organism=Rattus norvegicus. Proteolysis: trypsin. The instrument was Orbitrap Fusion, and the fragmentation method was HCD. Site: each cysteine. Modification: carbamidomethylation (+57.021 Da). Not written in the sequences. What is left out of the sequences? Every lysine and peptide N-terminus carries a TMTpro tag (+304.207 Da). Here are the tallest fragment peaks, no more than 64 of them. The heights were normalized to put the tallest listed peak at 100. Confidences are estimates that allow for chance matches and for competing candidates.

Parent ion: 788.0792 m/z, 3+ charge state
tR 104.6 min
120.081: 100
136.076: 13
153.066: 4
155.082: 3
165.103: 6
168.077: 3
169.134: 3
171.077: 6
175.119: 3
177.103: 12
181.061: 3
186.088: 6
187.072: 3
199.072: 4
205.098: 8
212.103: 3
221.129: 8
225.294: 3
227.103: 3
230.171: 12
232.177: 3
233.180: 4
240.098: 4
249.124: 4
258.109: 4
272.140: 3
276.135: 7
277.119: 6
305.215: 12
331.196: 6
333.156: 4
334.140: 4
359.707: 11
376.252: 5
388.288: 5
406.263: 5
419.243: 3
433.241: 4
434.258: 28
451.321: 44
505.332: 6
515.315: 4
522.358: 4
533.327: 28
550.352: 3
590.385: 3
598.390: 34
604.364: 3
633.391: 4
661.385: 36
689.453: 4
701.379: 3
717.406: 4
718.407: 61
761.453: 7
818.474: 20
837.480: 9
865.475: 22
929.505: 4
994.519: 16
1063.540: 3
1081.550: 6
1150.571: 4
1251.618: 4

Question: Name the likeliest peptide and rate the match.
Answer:
1. EVQGFESSTFQGYFK	secure

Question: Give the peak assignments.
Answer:
* 120.081 = F immonium
* 136.076 = Y immonium
* 177.103 = GF-CO internal
* 186.088 = QG internal
* 205.098 = GF internal
* 221.129 = TF-CO internal
* 249.124 = TF internal
* 276.135 = FQ internal
* 277.119 = FE internal
* 305.215 = cleaved tag
* 333.156 = QGF internal
* 334.140 = GFE internal
* 406.263 = a1
* 434.258 = b1
* 451.321 = y1
* 505.332 = a2
* 515.315 = b2-H2O
* 533.327 = b2
* 598.390 = y2
* 633.391 = a3
* 661.385 = b3
* 701.379 = b4-NH3
* 718.407 = b4
* 761.453 = y3
* 818.474 = y4
* 837.480 = a5
* 865.475 = b5
* 929.505 = y5-NH3
* 994.519 = b6
* 1063.540 = b7-H2O
* 1081.550 = b7
* 1150.571 = b8-H2O
* 1251.618 = b9-H2O

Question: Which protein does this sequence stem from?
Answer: Gelsolin (Gsn, Q68FP1), residues 146 to 160.

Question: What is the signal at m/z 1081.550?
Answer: The peak at m/z 1081.550 is the ion b7, which here means the first 7 residues (EVQGFES), charge 1+.

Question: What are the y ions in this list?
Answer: y1, y2, y3 and y4.